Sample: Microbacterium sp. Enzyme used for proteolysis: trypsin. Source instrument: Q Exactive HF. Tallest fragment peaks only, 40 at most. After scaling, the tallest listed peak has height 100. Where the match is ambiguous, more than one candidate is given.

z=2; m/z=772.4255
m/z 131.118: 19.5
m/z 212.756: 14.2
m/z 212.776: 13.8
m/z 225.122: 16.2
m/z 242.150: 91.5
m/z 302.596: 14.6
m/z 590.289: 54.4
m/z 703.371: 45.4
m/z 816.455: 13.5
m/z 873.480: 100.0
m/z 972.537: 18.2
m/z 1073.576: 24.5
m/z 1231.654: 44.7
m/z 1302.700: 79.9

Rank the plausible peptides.
1) IQAGTTVGLLGANGSGK - 0.99

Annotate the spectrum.
590.289 (y7), 703.371 (y8), 816.455 (y9), 873.480 (y10), 972.537 (y11), 1073.576 (y12), 1231.654 (y14), 1302.700 (y15), 242.150 (b2), 225.122 (b2-NH3)

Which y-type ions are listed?
y7, y8, y9, y10, y11, y12, y14 and y15.

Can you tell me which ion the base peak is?
mz=873.480; ion=y10; description=the last 10 residues (GLLGANGSGK), charge 1+

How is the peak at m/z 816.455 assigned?
m/z: 816.455 | Ion: y9 | Description: the last 9 residues (LLGANGSGK), charge 1+